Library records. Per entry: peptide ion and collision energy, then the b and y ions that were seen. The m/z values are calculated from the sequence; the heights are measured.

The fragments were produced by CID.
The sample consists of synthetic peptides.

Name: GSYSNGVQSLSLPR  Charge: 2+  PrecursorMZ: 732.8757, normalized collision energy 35
(272.172 | 0.973) [y2], (385.256 | 0.378) [y3], (395.156 | 0.054) [b4], (400.735 | 0.081) [y7(2+)], (472.288 | 1.000) [y4]
(509.199 | 0.081) [b5], (579.317 | 0.162) [y11(2+)], (585.372 | 0.243) [y5], (660.849 | 0.243) [y12(2+)], (665.289 | 0.108) [b7]
(672.404 | 0.757) [y6], (704.365 | 0.108) [y13(2+)], (793.348 | 0.189) [b8], (800.462 | 0.811) [y7], (880.380 | 0.135) [b9]
(899.531 | 0.162) [y8], (956.552 | 0.378) [y9], (993.464 | 0.865) [b10], (1070.595 | 0.162) [y10], (1080.496 | 0.243) [b11]
(1157.627 | 0.243) [y11], (1193.580 | 0.811) [b12], (1290.632 | 0.081) [b13]

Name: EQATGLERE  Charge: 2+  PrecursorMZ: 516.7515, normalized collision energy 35
(148.060 | 0.051) [y1], (258.108 | 0.128) [b2], (273.648 | 0.013) [y4(2+)], (302.158 | 0.013) [y5(2+)], (304.162 | 0.295) [y2]
(329.146 | 0.051) [b3], (352.682 | 0.026) [y6(2+)], (388.201 | 0.141) [y7(2+)], (430.193 | 0.321) [b4], (433.204 | 0.680) [y3]
(443.225 | 0.333) [b8(2+)], (452.230 | 0.231) [y8(2+)], (487.215 | 0.077) [b5], (546.288 | 0.179) [y4], (600.299 | 0.064) [b6]
(603.310 | 1.000) [y5], (704.357 | 0.449) [y6], (729.341 | 0.051) [b7], (775.394 | 0.385) [y7], (885.442 | 0.269) [b8]
(903.453 | 0.192) [y8]

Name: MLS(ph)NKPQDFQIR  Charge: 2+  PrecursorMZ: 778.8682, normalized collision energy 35
(245.132 | 0.020) [b2], (288.203 | 0.040) [y2], (376.164 | 0.010) [b6(2+)], (412.130 | 0.030) [b3], (416.262 | 0.090) [y3]
(452.238 | 0.020) [y7(2+)], (497.707 | 0.010) [b8(2+)], (516.285 | 0.060) [y8(2+)], (526.173 | 0.060) [b4], (563.330 | 0.670) [y4]
(571.241 | 0.030) [b9(2+)], (573.307 | 0.710) [y9(2+)], (635.270 | 0.010) [b10(2+)], (654.268 | 0.150) [b5], (656.806 | 0.270) [y10(2+)]
(678.357 | 0.180) [y5], (691.812 | 0.030) [b11(2+)], (713.348 | 0.030) [y11(2+)], (751.321 | 0.040) [b6], (806.416 | 0.010) [y6]
(879.379 | 0.020) [b7], (903.468 | 1.000) [y7], (994.406 | 0.150) [b8], (1031.563 | 0.070) [y8], (1141.475 | 0.030) [b9]
(1145.606 | 0.110) [y9], (1269.533 | 0.010) [b10], (1382.617 | 0.050) [b11]

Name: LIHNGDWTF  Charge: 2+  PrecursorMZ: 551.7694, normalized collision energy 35
(166.086 | 0.140) [y1], (227.175 | 0.010) [b2], (267.134 | 0.170) [y2], (268.153 | 0.020) [b5(2+)], (364.234 | 0.040) [b3]
(418.706 | 0.010) [b7(2+)], (453.213 | 0.050) [y3], (469.230 | 1.000) [b8(2+)], (478.277 | 0.070) [b4], (495.227 | 0.040) [y8(2+)]
(535.299 | 0.050) [b5], (650.326 | 0.080) [b6], (739.305 | 0.030) [y6], (836.405 | 0.300) [b7], (876.363 | 0.030) [y7]
(937.453 | 0.500) [b8]

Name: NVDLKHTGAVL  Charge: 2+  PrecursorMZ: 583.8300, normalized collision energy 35
(214.119 | 0.170) [b2], (231.170 | 0.130) [y2], (302.207 | 0.010) [y3], (329.146 | 0.180) [b3], (354.195 | 0.030) [b6(2+)]
(359.229 | 0.040) [y4], (363.219 | 0.010) [y7(2+)], (404.719 | 0.030) [b7(2+)], (419.761 | 0.080) [y8(2+)], (433.230 | 0.040) [b8(2+)]
(442.230 | 0.100) [b4], (460.277 | 0.150) [y5], (468.749 | 0.230) [b9(2+)], (477.274 | 0.210) [y9(2+)], (518.283 | 1.000) [b10(2+)]
(526.809 | 0.230) [y10(2+)], (570.325 | 0.270) [b5], (597.336 | 0.100) [y6], (707.383 | 0.170) [b6], (725.430 | 0.330) [y7]
(808.431 | 0.390) [b7], (838.515 | 0.140) [y8], (865.453 | 0.040) [b8], (936.490 | 0.180) [b9], (953.541 | 0.430) [y9]
(1035.558 | 0.010) [b10], (1052.610 | 0.010) [y10]

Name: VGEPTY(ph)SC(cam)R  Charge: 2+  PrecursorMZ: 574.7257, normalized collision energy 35
(286.140 | 0.070) [b3], (335.150 | 0.010) [y2], (383.193 | 0.040) [b4], (422.182 | 0.050) [y3], (432.160 | 1.000) [y6(2+)]
(496.681 | 0.030) [y7(2+)], (525.192 | 0.050) [y8(2+)], (665.211 | 0.030) [y4], (727.270 | 0.020) [b6], (766.259 | 0.030) [y5]
(863.312 | 0.350) [y6], (1049.376 | 0.010) [y8]

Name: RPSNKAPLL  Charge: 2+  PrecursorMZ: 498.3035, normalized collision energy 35
(245.186 | 0.080) [y2], (254.161 | 0.080) [b2], (271.189 | 0.030) [y5(2+)], (327.688 | 0.020) [b6(2+)], (328.211 | 0.020) [y6(2+)]
(341.193 | 0.030) [b3], (342.239 | 0.550) [y3], (376.214 | 0.210) [b7(2+)], (413.276 | 0.170) [y4], (420.253 | 0.070) [y8(2+)]
(432.756 | 0.690) [b8(2+)], (455.236 | 0.080) [b4], (541.371 | 0.010) [y5], (583.331 | 0.270) [b5], (654.368 | 1.000) [b6]
(655.414 | 0.280) [y6], (751.421 | 0.030) [b7], (839.499 | 0.050) [y8], (864.505 | 0.020) [b8]

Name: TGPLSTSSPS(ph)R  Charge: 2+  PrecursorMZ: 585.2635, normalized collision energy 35
(175.119 | 0.010) [y1], (256.129 | 0.080) [b3], (342.117 | 0.110) [y2], (369.213 | 0.190) [b4], (401.161 | 0.020) [y7(2+)]
(439.170 | 0.210) [y3], (456.245 | 0.230) [b5], (457.703 | 1.000) [y8(2+)], (506.229 | 0.440) [y9(2+)], (526.202 | 0.200) [y4]
(534.740 | 0.010) [y10(2+)], (557.293 | 0.230) [b6], (613.234 | 0.190) [y5], (644.325 | 0.080) [b7], (714.282 | 0.270) [y6]
(731.357 | 0.120) [b8], (801.314 | 0.220) [y7], (828.410 | 0.020) [b9], (914.398 | 0.030) [y8], (995.408 | 0.040) [b10]